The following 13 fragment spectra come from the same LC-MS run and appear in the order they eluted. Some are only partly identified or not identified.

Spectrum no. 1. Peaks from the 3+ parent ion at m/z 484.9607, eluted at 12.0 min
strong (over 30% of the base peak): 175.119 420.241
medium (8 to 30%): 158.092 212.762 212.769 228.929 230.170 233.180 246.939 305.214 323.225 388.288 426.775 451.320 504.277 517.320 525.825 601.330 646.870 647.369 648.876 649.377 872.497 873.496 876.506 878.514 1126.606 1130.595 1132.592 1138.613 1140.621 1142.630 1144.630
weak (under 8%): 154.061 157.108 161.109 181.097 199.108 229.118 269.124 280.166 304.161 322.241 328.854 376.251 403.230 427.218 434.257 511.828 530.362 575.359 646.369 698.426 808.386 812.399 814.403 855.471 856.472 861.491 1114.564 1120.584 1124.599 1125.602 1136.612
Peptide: [+304.2071]-DK[+304.2071]PTVER [very high, 99%]
Modified residues: a TMTpro tag on the N-terminus and a TMTpro tag on K2
Observed mass: 1451.860 Da
Order taken from the database: none
Labelled peaks:
| m/z | ion |
|---|---|
| 175.119 | y1 |
| 304.161 | y2 |
| 403.230 | y3 |
| 504.277 | y4 |
| 601.330 | y5 |
| 517.320 | y6++ |
| 420.241 | b1 |
| 426.775 | b2++ |
| 525.825 | b4++ |
| 575.359 | b5++ |
| 157.108 | y1-H2O |
| 158.092 | y1-NH3 |
| 427.218 | internal PTVE |
| 305.214 | intact tag |

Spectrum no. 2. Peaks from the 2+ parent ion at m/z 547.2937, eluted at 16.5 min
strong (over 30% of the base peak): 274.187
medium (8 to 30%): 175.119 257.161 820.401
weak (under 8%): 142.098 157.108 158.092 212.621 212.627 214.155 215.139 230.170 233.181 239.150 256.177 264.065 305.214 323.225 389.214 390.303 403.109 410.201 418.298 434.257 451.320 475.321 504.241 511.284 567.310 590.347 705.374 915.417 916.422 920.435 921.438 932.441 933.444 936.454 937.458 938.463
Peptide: [+304.2071]-LGDDDVR [very high, 99%]
Modified residues: a TMTpro tag on the N-terminus
Observed mass: 1092.573 Da
Order taken from the database: none
Labelled peaks:
| m/z | ion |
|---|---|
| 175.119 | y1 |
| 274.187 | y2 |
| 389.214 | y3 |
| 504.241 | y4 |
| 418.298 | b1 |
| 475.321 | b2 |
| 590.347 | b3 |
| 705.374 | b4 |
| 820.401 | b5 |
| 157.108 | y1-H2O |
| 158.092 | y1-NH3 |
| 256.177 | y2-H2O |
| 257.161 | y2-NH3 |
| 390.303 | a1 |
| 403.109 | internal GDDD |
| 305.214 | intact tag |

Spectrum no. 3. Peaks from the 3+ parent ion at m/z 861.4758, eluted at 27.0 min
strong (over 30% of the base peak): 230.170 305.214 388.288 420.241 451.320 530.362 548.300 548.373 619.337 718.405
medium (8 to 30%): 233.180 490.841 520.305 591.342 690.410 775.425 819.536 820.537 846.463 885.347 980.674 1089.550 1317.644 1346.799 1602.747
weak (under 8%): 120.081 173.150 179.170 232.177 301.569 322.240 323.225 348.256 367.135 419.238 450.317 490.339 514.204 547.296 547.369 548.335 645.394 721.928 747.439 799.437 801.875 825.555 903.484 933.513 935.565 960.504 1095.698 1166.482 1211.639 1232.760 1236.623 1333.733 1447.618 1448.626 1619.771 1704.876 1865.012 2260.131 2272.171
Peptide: [+304.2071]-DQAVGAGGEFGGHDK[+304.2071]PK[+304.2071] [very high, 99%]
Modified residues: a TMTpro tag on the N-terminus, a TMTpro tag on K15 and a TMTpro tag on K17
Protein's organism: Rattus norvegicus
Observed mass: 2581.406 Da
Order taken from the database: none
Labelled peaks:
| m/z | ion |
|---|---|
| 451.320 | y1 |
| 548.373 | y2 |
| 980.674 | y3 |
| 490.841 | y3++ |
| 1095.698 | y4 |
| 1232.760 | y5 |
| 645.394 | y6++ |
| 1346.799 | y7 |
| 747.439 | y8++ |
| 1865.012 | y13 |
| 420.241 | b1 |
| 548.300 | b2 |
| 619.337 | b3 |
| 718.405 | b4 |
| 775.425 | b5 |
| 846.463 | b6 |
| 903.484 | b7 |
| 960.504 | b8 |
| 1089.550 | b9 |
| 1236.623 | b10 |
| 1602.747 | b14 |
| 801.875 | b14++ |
| 530.362 | y2-H2O |
| 520.305 | a2 |
| 591.342 | a3 |
| 690.410 | a4 |
| 367.135 | internal GGHD |
| 548.335 | internal DK[+304.2071] |
| 120.081 | immonium F |
| 305.214 | intact tag |

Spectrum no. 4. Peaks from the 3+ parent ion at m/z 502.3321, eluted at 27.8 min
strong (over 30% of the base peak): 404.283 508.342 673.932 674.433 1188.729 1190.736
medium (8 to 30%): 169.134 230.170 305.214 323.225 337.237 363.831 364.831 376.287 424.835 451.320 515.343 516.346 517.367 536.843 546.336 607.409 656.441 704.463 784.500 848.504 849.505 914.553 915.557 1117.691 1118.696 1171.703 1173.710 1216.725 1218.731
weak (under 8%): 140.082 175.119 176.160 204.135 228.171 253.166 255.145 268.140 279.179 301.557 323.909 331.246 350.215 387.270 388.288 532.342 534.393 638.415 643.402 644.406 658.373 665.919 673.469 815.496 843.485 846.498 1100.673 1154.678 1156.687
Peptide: [+304.2071]-VLRQPVGK[+304.2071] [high, 95%]
Modified residues: a TMTpro tag on the N-terminus and a TMTpro tag on K8
Protein's organism: Rattus norvegicus
Observed mass: 1503.974 Da
Order taken from the database: none
Labelled peaks:
| m/z | ion |
|---|---|
| 451.320 | y1 |
| 508.342 | y2 |
| 607.409 | y3 |
| 704.463 | y4 |
| 404.283 | b1 |
| 517.367 | b2 |
| 673.469 | b3 |
| 337.237 | b3++ |
| 815.496 | y5-NH3 |
| 656.441 | b3-NH3 |
| 784.500 | b4-NH3 |
| 376.287 | a1 |
| 305.214 | intact tag |

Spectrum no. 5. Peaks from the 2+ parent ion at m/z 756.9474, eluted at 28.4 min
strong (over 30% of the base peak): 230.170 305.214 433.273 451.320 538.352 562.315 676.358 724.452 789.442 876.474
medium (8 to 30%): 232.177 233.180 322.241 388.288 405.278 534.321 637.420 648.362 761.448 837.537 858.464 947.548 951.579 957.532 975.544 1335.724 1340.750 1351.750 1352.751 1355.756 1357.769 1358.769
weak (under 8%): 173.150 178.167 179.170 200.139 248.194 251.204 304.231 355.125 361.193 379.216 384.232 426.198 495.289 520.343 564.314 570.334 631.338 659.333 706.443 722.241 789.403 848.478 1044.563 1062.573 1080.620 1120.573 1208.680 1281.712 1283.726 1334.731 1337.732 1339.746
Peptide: [+304.2071]-EQNISVSK[+304.2071] [moderate, 70%]
Observed mass: 1511.880 Da
Labelled peaks:
| m/z | ion |
|---|---|
| 451.320 | y1 |
| 538.352 | y2 |
| 637.420 | y3 |
| 724.452 | y4 |
| 837.537 | y5 |
| 951.579 | y6 |
| 562.315 | b2 |
| 676.358 | b3 |
| 789.442 | b4 |
| 876.474 | b5 |
| 975.544 | b6 |
| 1062.573 | b7 |
| 520.343 | y2-H2O |
| 706.443 | y4-H2O |
| 659.333 | b3-NH3 |
| 858.464 | b5-H2O |
| 957.532 | b6-H2O |
| 1044.563 | b7-H2O |
| 534.321 | a2 |
| 648.362 | a3 |
| 761.448 | a4 |
| 848.478 | a5 |
| 947.548 | a6 |
| 305.214 | intact tag |

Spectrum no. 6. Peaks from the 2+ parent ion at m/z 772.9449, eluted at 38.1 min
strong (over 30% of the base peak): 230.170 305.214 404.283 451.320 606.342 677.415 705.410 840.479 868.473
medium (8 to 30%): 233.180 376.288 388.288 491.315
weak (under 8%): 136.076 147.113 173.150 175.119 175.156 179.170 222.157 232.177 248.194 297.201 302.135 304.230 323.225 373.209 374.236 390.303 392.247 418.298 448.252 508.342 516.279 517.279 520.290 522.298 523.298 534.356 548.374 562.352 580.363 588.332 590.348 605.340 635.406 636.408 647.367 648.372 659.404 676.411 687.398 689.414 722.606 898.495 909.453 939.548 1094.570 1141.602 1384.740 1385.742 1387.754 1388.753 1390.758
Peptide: [+304.2071]-VSDVYPEK[+304.2071] [very high, 99%]
Modified residues: a TMTpro tag on the N-terminus and a TMTpro tag on K8
Protein's organism: Rattus norvegicus
Observed mass: 1543.875 Da
Order taken from the database: none
Labelled peaks:
| m/z | ion |
|---|---|
| 451.320 | y1 |
| 580.363 | y2 |
| 677.415 | y3 |
| 840.479 | y4 |
| 939.548 | y5 |
| 1141.602 | y7 |
| 404.283 | b1 |
| 491.315 | b2 |
| 606.342 | b3 |
| 705.410 | b4 |
| 868.473 | b5 |
| 1094.570 | b7 |
| 562.352 | y2-H2O |
| 659.404 | y3-H2O |
| 588.332 | b3-H2O |
| 687.398 | b4-H2O |
| 376.288 | a1 |
| 302.135 | internal SDV |
| 136.076 | immonium Y |
| 305.214 | intact tag |

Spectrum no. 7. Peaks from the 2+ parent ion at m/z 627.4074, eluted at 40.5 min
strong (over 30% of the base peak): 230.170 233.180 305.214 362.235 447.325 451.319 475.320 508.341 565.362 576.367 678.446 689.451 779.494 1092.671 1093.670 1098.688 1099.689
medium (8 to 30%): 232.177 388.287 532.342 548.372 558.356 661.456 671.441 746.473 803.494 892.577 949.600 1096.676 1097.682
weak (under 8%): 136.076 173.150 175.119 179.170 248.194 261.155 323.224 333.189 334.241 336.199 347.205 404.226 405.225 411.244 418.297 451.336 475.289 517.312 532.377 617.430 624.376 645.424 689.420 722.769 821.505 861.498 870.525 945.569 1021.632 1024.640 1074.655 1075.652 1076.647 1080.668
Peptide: unknown
Observed mass: 1252.800 Da

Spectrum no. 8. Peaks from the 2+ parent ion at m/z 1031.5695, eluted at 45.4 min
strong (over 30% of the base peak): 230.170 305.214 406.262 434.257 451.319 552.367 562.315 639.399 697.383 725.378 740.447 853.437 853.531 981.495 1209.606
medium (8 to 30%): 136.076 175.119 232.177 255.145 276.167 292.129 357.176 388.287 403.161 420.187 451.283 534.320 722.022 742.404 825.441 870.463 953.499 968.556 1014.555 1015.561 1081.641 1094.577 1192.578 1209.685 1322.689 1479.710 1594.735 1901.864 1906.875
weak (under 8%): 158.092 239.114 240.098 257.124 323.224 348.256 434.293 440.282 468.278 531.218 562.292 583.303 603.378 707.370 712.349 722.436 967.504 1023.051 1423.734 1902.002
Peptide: [+304.2071]-EQYQQLDITSTK[+304.2071] [very high, 99%]
Modified residues: a TMTpro tag on the N-terminus and a TMTpro tag on K12
Protein's organism: Rattus norvegicus
Observed mass: 2061.124 Da
Order taken from the database: none
Labelled peaks:
| m/z | ion |
|---|---|
| 451.319 | y1 |
| 552.367 | y2 |
| 639.399 | y3 |
| 740.447 | y4 |
| 853.531 | y5 |
| 968.556 | y6 |
| 1081.641 | y7 |
| 434.257 | b1 |
| 562.315 | b2 |
| 725.378 | b3 |
| 853.437 | b4 |
| 981.495 | b5 |
| 1094.577 | b6 |
| 1209.606 | b7 |
| 1322.689 | b8 |
| 1423.734 | b9 |
| 434.293 | y1-NH3 |
| 722.436 | y4-H2O |
| 742.404 | y10-NH3++ |
| 707.370 | b3-H2O |
| 1192.578 | b7-NH3 |
| 406.262 | a1 |
| 534.320 | a2 |
| 697.383 | a3 |
| 825.441 | a4 |
| 953.499 | a5 |
| 1023.051 | precursor-NH3++ |
| 257.124 | internal QQ |
| 292.129 | internal QY |
| 357.176 | internal QLD |
| 420.187 | internal QYQ |
| 136.076 | immonium Y |
| 305.214 | intact tag |

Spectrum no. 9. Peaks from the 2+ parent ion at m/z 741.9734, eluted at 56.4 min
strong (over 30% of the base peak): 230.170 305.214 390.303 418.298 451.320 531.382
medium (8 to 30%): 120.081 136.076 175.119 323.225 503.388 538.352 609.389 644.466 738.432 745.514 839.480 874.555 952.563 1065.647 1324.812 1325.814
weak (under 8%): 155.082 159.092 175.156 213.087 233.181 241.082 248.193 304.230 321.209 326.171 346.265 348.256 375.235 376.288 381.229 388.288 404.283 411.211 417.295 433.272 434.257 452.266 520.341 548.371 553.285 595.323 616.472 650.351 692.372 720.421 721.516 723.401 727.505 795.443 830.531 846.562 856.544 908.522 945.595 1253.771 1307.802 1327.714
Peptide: [+304.2071]-LILTEASK[+304.2071] [very high, 99%]
Modified residues: a TMTpro tag on the N-terminus and a TMTpro tag on K8
Protein's organism: Rattus norvegicus
Observed mass: 1481.932 Da
Order taken from the database: none
Labelled peaks:
| m/z | ion |
|---|---|
| 451.320 | y1 |
| 538.352 | y2 |
| 609.389 | y3 |
| 738.432 | y4 |
| 839.480 | y5 |
| 952.563 | y6 |
| 1065.647 | y7 |
| 418.298 | b1 |
| 531.382 | b2 |
| 644.466 | b3 |
| 745.514 | b4 |
| 874.555 | b5 |
| 945.595 | b6 |
| 520.341 | y2-H2O |
| 720.421 | y4-H2O |
| 727.505 | b4-H2O |
| 856.544 | b5-H2O |
| 390.303 | a1 |
| 503.388 | a2 |
| 616.472 | a3 |
| 846.562 | a5 |
| 305.214 | intact tag |

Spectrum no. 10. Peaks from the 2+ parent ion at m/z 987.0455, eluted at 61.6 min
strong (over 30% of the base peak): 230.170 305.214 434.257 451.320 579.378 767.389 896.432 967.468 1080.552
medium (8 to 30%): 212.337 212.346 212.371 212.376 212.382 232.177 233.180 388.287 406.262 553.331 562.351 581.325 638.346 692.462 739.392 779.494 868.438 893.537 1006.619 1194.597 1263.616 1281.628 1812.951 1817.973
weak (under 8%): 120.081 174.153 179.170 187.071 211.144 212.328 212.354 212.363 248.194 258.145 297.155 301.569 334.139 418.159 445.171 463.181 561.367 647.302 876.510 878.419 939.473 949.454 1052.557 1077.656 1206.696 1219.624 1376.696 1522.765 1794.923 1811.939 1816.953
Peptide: [+304.2071]-EFGEEALNSLQK[+304.2071] [very high, 99%]
Modified residues: a TMTpro tag on the N-terminus and a TMTpro tag on K12
Protein's organism: Rattus norvegicus
Observed mass: 1972.076 Da
Order taken from the database: none
Labelled peaks:
| m/z | ion |
|---|---|
| 451.320 | y1 |
| 579.378 | y2 |
| 692.462 | y3 |
| 779.494 | y4 |
| 893.537 | y5 |
| 1006.619 | y6 |
| 1077.656 | y7 |
| 1206.696 | y8 |
| 434.257 | b1 |
| 581.325 | b2 |
| 638.346 | b3 |
| 767.389 | b4 |
| 896.432 | b5 |
| 967.468 | b6 |
| 1080.552 | b7 |
| 1194.597 | b8 |
| 1281.628 | b9 |
| 1522.765 | b11 |
| 561.367 | y2-H2O |
| 562.351 | y2-NH3 |
| 876.510 | y5-NH3 |
| 878.419 | b5-H2O |
| 949.454 | b6-H2O |
| 1263.616 | b9-H2O |
| 1376.696 | b10-H2O |
| 406.262 | a1 |
| 553.331 | a2 |
| 739.392 | a4 |
| 868.438 | a5 |
| 939.473 | a6 |
| 1052.557 | a7 |
| 187.071 | internal GE |
| 334.139 | internal FGE |
| 463.181 | internal FGEE |
| 120.081 | immonium F |
| 305.214 | intact tag |

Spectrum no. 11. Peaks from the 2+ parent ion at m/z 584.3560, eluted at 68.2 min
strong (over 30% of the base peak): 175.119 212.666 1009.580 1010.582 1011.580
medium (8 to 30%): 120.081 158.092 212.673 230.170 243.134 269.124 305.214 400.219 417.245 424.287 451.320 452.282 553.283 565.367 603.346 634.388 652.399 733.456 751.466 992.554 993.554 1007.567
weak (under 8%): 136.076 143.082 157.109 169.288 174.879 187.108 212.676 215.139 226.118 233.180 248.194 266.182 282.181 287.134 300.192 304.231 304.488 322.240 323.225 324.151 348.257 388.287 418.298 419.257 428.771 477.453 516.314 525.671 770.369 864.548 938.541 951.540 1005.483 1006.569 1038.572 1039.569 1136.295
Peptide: [+304.2071]-FLSVLER [moderate, 75%]; or [+304.2071]-FISVIER [very low, 10%]
The sequence fits with Ile and with Leu.
Observed mass: 1166.697 Da
Labelled peaks for the first candidate:
| m/z | ion |
|---|---|
| 175.119 | y1 |
| 417.245 | y3 |
| 516.314 | y4 |
| 603.346 | y5 |
| 452.282 | b1 |
| 565.367 | b2 |
| 652.399 | b3 |
| 751.466 | b4 |
| 864.548 | b5 |
| 157.109 | y1-H2O |
| 158.092 | y1-NH3 |
| 287.134 | y2-NH3 |
| 400.219 | y3-NH3 |
| 634.388 | b3-H2O |
| 733.456 | b4-H2O |
| 424.287 | a1 |
| 282.181 | internal LSV-H2O |
| 300.192 | internal LSV |
| 120.081 | immonium F |
| 305.214 | intact tag |

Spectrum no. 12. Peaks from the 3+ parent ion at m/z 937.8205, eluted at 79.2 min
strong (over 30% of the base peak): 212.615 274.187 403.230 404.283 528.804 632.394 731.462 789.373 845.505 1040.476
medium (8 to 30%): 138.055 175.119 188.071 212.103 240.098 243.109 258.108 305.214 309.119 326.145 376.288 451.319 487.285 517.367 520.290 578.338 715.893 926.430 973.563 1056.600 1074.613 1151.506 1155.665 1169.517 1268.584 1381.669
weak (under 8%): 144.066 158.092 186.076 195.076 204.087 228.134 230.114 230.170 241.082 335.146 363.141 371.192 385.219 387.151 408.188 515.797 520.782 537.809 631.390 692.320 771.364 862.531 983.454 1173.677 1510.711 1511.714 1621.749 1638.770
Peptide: [+304.2071]-VLDVNQTVQELVEGGHPSSDEVR [very high, 99%]
Modified residues: a TMTpro tag on the N-terminus
Observed mass: 2810.440 Da
Order taken from the database: S18-D20
Labelled peaks:
| m/z | ion |
|---|---|
| 175.119 | y1 |
| 274.187 | y2 |
| 403.230 | y3 |
| 692.320 | y6 |
| 789.373 | y7 |
| 926.430 | y8 |
| 983.454 | y9 |
| 1040.476 | y10 |
| 1169.517 | y11 |
| 1268.584 | y12 |
| 1381.669 | y13 |
| 1510.711 | y14 |
| 1638.770 | y15 |
| 404.283 | b1 |
| 517.367 | b2 |
| 632.394 | b3 |
| 731.462 | b4 |
| 845.505 | b5 |
| 973.563 | b6 |
| 1074.613 | b7 |
| 1173.677 | b8 |
| 158.092 | y1-NH3 |
| 385.219 | y3-H2O |
| 771.364 | y7-H2O |
| 1151.506 | y11-H2O |
| 1621.749 | y15-NH3 |
| 1056.600 | b7-H2O |
| 1155.665 | b8-H2O |
| 376.288 | a1 |
| 212.103 | internal QT-H2O |
| 228.134 | internal VQ |
| 230.114 | internal QT |
| 240.098 | internal QE-H2O |
| 243.109 | internal NQ |
| 258.108 | internal QE |
| 371.192 | internal QEL |
| 387.151 | internal PSSD |
| 305.214 | intact tag |
| 1511.714 | y14 isotope |

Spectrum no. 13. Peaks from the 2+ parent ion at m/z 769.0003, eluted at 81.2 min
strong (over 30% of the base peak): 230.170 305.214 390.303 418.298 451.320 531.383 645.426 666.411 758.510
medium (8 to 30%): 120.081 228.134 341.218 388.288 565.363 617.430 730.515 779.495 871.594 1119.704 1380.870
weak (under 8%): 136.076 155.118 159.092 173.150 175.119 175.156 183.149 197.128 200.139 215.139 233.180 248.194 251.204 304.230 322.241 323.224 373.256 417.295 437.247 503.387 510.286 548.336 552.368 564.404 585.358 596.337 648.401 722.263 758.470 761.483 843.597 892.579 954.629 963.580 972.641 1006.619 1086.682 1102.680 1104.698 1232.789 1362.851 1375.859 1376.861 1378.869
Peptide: [+304.2071]-ILNILTNK[+304.2071] [very high, 99%]
Modified residues: a TMTpro tag on the N-terminus and a TMTpro tag on K8
Protein's organism: Rattus norvegicus
Observed mass: 1535.986 Da
Order taken from the database: none
Labelled peaks:
| m/z | ion |
|---|---|
| 451.320 | y1 |
| 565.363 | y2 |
| 666.411 | y3 |
| 779.495 | y4 |
| 892.579 | y5 |
| 1006.619 | y6 |
| 1119.704 | y7 |
| 418.298 | b1 |
| 531.383 | b2 |
| 645.426 | b3 |
| 758.510 | b4 |
| 871.594 | b5 |
| 972.641 | b6 |
| 1086.682 | b7 |
| 548.336 | y2-NH3 |
| 648.401 | y3-H2O |
| 761.483 | y4-H2O |
| 1102.680 | y7-NH3 |
| 954.629 | b6-H2O |
| 390.303 | a1 |
| 503.387 | a2 |
| 617.430 | a3 |
| 730.515 | a4 |
| 843.597 | a5 |
| 197.128 | internal LT-H2O |
| 200.139 | internal LN-CO |
| 215.139 | internal LT |
| 228.134 | internal LN |
| 341.218 | internal LNI |
| 305.214 | intact tag |

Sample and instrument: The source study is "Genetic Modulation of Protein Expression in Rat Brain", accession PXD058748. Source species: Rattus norvegicus. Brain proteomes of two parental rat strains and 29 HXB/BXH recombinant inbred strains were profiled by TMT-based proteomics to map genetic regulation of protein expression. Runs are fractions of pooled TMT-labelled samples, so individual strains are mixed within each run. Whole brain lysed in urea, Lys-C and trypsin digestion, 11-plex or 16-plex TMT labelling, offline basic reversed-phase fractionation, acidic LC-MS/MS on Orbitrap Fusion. Experimental condition: material: whole brain. Peptides were produced with trypsin as the protease. Instrument: Orbitrap Fusion, HCD.